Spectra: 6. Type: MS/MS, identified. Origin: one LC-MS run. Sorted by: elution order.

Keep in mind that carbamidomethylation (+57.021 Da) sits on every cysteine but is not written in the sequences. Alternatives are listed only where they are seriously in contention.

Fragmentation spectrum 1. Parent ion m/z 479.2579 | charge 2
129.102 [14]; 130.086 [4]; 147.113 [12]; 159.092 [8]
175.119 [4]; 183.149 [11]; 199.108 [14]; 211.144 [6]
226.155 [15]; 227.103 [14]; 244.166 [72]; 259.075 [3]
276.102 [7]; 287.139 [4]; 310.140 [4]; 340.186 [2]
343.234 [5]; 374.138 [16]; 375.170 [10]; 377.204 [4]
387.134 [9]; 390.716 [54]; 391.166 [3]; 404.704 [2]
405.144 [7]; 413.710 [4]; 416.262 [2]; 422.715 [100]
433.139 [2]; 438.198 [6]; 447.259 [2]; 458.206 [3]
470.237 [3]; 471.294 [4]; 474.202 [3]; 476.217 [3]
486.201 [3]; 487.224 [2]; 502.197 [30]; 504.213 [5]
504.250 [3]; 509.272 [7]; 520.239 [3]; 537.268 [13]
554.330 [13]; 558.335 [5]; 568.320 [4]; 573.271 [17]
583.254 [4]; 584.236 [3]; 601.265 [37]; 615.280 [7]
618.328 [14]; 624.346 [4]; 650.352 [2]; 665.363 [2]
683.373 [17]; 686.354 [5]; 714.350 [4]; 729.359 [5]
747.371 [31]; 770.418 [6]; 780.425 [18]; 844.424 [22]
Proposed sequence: LPEM[Oxidation]QVPK (prob. 0.99)
Annotated peaks:
y7(2+)	422.715
y2	244.166
y7-CH4SO(2+)	390.716
internal PEM[Oxidation]QV	601.265
y6	747.371
internal PEM[Oxidation]Q	502.197
y7	844.424
y7-CH4SO	780.425
y6-CH4SO	683.373
internal PEM[Oxidation]	374.138
y2-H2O	226.155
internal PE	227.103
internal PE-CO	199.108
y1-H2O	129.102
y5	618.328
y5-CH4SO	554.330
y1	147.113
a2	183.149
internal M[Oxidation]QV	375.170
internal EM[Oxidation]Q-H2O	387.134
internal EM[Oxidation]Q	405.144
b5	615.280
internal M[Oxidation]Q	276.102
b2	211.144
a6	686.354
internal EM[Oxidation]QV	504.213
y6-H2O	729.359
y3	343.234
y1-NH3	130.086
b6	714.350
y7-H2O(2+)	413.710
y4	471.294
b3	340.186
precursor-CH4SO(2+)	447.259
b6-CH4SO	650.352
b4	487.224

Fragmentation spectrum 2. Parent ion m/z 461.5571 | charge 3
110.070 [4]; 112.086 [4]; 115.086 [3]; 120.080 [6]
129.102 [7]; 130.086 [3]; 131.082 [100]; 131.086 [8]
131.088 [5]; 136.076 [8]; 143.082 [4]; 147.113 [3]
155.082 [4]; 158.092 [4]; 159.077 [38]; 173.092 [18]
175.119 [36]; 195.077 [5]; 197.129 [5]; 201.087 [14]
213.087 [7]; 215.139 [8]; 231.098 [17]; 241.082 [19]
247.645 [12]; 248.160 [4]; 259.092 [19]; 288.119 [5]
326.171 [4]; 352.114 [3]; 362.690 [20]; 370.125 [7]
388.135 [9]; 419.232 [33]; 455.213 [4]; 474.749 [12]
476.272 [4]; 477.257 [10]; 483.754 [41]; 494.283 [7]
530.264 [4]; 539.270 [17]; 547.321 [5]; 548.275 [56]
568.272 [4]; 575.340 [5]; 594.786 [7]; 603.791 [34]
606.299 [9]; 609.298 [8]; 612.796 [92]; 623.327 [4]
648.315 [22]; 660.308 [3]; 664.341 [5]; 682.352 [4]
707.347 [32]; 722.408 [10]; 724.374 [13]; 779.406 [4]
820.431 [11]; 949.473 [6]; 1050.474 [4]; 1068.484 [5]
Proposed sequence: SAQ[Deamidated]EEITEYRR (prob. 0.99)
Annotated peaks:
a2	131.082
y9(2+)	612.796
y8(2+)	548.275
y7(2+)	483.754
b2	159.077
y1	175.119
y9-H2O(2+)	603.791
y6(2+)	419.232
y5-NH3	707.347
y10(2+)	648.315
y5(2+)	362.690
internal Q[Deamidated]E-H2O	241.082
internal Q[Deamidated]E	259.092
internal AQ[Deamidated]-CO	173.092
y8-H2O(2+)	539.270
internal TE	231.098
internal AQ[Deamidated]	201.087
y5	724.374
y7-H2O(2+)	474.749
y3(2+)	247.645
y6-NH3	820.431
y3-NH3	477.257
y4-NH3	606.299
internal Q[Deamidated]EE	388.135
internal IT	215.139
immonium Y	136.076
internal Q[Deamidated]EE-H2O	370.125
internal TE-H2O	213.087
y3	494.283
y7-NH3	949.473
internal IT-H2O	197.129
b3	288.119
immonium R-NH3	112.086
y1-NH3	158.092
y3-H2O	476.272
y4	623.327

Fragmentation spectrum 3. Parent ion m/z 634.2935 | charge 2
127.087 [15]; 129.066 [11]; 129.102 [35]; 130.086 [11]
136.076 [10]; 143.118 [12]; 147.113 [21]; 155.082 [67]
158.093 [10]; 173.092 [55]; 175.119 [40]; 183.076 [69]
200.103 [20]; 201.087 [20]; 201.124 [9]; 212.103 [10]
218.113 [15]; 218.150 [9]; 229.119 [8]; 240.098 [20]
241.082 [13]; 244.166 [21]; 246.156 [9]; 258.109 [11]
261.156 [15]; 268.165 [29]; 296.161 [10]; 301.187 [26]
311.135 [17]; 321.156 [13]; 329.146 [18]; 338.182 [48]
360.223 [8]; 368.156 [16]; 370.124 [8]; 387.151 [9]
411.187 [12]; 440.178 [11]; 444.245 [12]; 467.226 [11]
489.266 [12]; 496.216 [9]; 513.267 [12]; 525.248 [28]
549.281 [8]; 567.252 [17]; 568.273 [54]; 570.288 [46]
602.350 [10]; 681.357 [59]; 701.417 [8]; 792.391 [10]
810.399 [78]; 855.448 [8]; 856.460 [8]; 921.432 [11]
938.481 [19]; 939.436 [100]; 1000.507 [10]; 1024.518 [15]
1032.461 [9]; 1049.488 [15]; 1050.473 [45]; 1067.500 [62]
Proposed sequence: [Acetyl]-SAQEEITEYR (prob. 0.99)
Annotated peaks:
y7	939.436
y6	810.399
b2-H2O	183.076
y8	1067.500
y5	681.357
a2	173.092
y4	568.273
y2	338.182
y8-NH3	1050.473
y1	175.119
y8-H2O(2+)	525.248
internal QE-H2O	240.098
internal AQ	200.103
b2	201.087
b3	329.146
b3-H2O	311.135
y8-H2O	1049.488
y2-NH3	321.156
y7-H2O	921.432
y3	467.226
b4-H2O	440.178
internal QE	258.109
y6-H2O	792.391
y1-NH3	158.093
immonium Y	136.076
internal QEE	387.151

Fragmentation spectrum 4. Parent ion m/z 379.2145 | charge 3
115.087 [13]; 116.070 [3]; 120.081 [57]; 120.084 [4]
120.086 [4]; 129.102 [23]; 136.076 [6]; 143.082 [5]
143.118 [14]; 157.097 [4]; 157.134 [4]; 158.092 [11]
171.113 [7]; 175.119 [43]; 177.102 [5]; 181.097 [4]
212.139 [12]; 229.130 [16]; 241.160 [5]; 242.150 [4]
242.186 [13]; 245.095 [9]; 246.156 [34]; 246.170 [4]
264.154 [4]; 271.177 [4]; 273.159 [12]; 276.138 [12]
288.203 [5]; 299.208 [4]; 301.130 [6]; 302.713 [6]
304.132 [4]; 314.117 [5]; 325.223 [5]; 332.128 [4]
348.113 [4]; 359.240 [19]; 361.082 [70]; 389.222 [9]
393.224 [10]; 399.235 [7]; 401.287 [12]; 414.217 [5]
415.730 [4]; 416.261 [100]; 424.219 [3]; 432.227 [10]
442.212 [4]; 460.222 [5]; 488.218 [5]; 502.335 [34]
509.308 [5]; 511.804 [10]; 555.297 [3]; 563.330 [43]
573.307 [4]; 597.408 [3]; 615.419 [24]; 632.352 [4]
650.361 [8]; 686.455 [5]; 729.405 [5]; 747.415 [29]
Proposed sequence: LKM[Oxidation]PSFGLAR (prob. 0.99)
Annotated peaks:
y4	416.261
immonium F	120.081
y1	175.119
y5	563.330
y2	246.156
y7	747.415
y3	359.240
y2-NH3	229.130
internal GL-CO	143.118
b2	242.186
internal KM[Oxidation]	276.138
y1-NH3	158.092
b3	389.222
internal M[Oxidation]P	245.095
y6	650.361
internal GL	171.113
y4-NH3	399.235
y7-H2O	729.405
b5-CH4SO	509.308
b3-CH4SO	325.223
internal M[Oxidation]PS-H2O	314.117
internal KM[Oxidation]PS	460.222
y6-H2O	632.352
internal GLA	242.150
internal M[Oxidation]PS	332.128
b5	573.307
b5-H2O	555.297

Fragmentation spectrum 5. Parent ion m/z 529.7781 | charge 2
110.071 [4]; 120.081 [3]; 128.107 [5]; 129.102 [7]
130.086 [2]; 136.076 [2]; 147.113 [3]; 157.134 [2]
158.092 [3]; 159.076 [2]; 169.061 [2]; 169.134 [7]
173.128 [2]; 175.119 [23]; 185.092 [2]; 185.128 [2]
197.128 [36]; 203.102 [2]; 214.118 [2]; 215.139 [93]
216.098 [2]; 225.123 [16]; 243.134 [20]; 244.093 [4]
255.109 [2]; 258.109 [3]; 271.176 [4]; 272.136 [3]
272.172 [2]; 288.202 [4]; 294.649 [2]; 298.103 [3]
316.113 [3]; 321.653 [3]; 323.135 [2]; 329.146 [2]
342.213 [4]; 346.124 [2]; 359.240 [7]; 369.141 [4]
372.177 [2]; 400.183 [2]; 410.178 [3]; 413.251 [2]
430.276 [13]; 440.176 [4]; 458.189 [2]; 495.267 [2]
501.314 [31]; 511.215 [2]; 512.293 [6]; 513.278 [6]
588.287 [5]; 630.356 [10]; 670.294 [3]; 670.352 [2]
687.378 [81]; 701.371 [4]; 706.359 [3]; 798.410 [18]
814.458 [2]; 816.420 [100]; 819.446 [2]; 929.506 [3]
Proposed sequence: [Acetyl]-SLEGEAAALR (prob. 0.99)
Annotated peaks:
y8	816.420
a2	215.139
y7	687.378
y5	501.314
y1	175.119
b2	243.134
y8-H2O	798.410
b2-H2O	225.123
y4	430.276
y6	630.356
y3	359.240
y2-NH3	271.176
y2	288.202
y3-NH3	342.213
internal EGE-H2O	298.103
y1-NH3	158.092
internal GEA	258.109
internal EGE	316.113
y9	929.506
internal GEAA	329.146
internal AL	185.128
y7-NH3	670.352
y4-NH3	413.251
internal AL-CO	157.134
b3	372.177
internal AAA	214.118

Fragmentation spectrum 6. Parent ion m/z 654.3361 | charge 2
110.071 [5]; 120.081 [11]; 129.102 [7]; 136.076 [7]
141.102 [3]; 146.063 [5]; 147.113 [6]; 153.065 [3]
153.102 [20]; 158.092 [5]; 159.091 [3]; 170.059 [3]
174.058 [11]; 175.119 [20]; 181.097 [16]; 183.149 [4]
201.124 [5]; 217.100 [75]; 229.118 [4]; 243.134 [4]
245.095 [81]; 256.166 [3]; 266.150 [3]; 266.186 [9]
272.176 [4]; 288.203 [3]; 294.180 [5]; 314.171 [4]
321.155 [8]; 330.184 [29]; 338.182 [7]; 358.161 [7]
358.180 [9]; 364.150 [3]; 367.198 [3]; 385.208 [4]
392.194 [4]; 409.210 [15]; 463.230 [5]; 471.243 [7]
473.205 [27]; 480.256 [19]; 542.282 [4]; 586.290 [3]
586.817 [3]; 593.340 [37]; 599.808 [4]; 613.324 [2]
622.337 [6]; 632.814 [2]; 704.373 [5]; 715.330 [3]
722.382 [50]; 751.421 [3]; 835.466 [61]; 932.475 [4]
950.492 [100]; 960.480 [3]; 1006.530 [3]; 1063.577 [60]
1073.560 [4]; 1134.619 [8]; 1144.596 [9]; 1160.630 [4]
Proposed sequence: [Acetyl]-MALDIEIAAYR (prob. 0.99)
Annotated peaks:
y8	950.492
b2	245.095
a2	217.100
y7	835.466
y9	1063.577
y6	722.382
y5	593.340
a3	330.184
b4	473.205
y1	175.119
y4	480.256
b1	174.058
b3	358.180
y2-NH3	321.155
y10	1134.619
internal DIE	358.161
internal LDIE	471.243
y2	338.182
immonium Y	136.076
internal LD-CO	201.124
y6-H2O	704.373
y1-NH3	158.092
y4-NH3	463.230
a1	146.063
internal EIA	314.171
internal LD	229.118
y3-NH3	392.194
internal IE	243.134
internal EIAA	385.208
y8-H2O	932.475
b6	715.330
b5	586.290
internal IAA	256.166

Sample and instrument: The sample derives from Homo sapiens. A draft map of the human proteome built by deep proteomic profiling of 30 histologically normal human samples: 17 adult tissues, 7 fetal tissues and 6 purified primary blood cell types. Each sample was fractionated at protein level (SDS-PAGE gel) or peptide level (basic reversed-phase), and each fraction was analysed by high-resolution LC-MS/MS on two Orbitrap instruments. Conditions of this sample: clinical group: histologically normal; time: adult; material: spinal cord; extract: SDS-PAGE gel protein fractionation; method: gel fractionation, LTQ Orbitrap Elite; fraction: 04. Digested with trypsin. MS2 fragmentation method: HCD.